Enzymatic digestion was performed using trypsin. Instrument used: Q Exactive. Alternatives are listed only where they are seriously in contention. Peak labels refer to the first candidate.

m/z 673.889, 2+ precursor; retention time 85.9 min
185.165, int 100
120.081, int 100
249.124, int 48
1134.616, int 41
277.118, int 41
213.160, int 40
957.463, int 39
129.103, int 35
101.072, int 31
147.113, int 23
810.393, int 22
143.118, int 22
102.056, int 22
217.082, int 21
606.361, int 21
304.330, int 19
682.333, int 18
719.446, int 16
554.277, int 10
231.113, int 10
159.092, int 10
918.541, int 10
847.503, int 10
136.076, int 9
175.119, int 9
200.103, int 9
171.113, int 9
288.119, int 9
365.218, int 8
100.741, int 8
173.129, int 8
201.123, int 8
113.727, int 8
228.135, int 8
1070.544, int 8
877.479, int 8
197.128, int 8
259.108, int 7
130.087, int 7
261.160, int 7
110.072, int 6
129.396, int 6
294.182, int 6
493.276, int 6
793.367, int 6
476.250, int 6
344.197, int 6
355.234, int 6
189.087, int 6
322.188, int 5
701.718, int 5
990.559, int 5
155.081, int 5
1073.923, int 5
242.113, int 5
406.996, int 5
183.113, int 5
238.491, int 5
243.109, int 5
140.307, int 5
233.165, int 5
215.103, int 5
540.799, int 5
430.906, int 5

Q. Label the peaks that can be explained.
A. {"147.113": "y_1 +K", "294.182": "y_2 +F", "365.218": "y_3 +A", "493.276": "y_4 +Q", "606.361": "y_5 +L", "719.446": "y_6 +I", "847.503": "y_7 +Q", "918.541": "y_8 +A", "1134.616": "y_10 +SE", "213.160": "b_2 +VL", "129.103": "y_1-H2O", "130.087": "y_1-NH3", "476.250": "y_4-NH3", "185.165": "a_2", "173.129": "internal-LS-CO", "183.113": "internal-LS-H2O", "189.087": "internal-SE-CO", "200.103": "internal-AQ", "201.123": "internal-LS", "217.082": "internal-SE", "288.119": "internal-SEA", "355.234": "internal-QIL", "101.072": "immonium Q", "102.056": "immonium E", "120.081": "immonium F"}

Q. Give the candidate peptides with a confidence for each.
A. VLSEAQILQAFK
Posterior probability: 0.99